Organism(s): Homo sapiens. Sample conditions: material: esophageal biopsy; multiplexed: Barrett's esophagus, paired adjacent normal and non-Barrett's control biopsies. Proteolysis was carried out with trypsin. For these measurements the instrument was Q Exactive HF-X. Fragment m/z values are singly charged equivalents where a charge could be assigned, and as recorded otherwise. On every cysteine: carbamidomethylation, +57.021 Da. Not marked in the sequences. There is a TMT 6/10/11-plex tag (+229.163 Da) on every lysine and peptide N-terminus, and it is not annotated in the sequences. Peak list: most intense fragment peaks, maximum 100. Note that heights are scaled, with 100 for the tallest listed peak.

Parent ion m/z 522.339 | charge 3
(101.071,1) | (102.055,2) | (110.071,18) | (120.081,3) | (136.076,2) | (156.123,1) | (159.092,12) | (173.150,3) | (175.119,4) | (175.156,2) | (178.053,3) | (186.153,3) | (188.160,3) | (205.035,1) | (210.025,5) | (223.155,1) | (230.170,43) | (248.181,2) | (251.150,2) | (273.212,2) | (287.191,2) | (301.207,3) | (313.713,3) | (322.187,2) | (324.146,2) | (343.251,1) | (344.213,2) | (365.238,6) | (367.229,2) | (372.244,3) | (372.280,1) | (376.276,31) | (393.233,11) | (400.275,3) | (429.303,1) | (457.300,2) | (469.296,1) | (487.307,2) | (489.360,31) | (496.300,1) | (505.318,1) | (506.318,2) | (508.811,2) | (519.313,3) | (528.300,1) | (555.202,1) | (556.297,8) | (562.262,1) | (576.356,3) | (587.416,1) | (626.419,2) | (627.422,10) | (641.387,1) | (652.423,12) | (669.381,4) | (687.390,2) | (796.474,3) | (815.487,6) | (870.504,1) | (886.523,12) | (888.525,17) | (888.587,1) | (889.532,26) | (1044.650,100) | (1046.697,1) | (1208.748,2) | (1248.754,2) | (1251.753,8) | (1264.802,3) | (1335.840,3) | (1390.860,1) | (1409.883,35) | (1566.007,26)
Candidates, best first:
  AAFIKAEK - 0.90
Mods: only the fixed ones | Theoretical neutral mass: 1563.9957 Da | Matched intensity: 19% | Backbone bonds with an ion: 6 of 7 | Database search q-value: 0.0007 | From protein: Programmed cell death protein 10 (PDCD10, Q9BUL8) | Order not fixed by the main ion series: I4-K5
Ion assignments: 376.276 -> y(1), 505.318 -> y(2), 576.356 -> y(3), 1046.697 -> y(5), 1264.802 -> y(7), 301.207 -> b(1), 372.244 -> b(2), 519.313 -> b(3), 487.307 -> y(2)-18, 273.212 -> a(1), 102.055 -> Imm-E, 120.081 -> Imm-F, 230.170 -> intact tag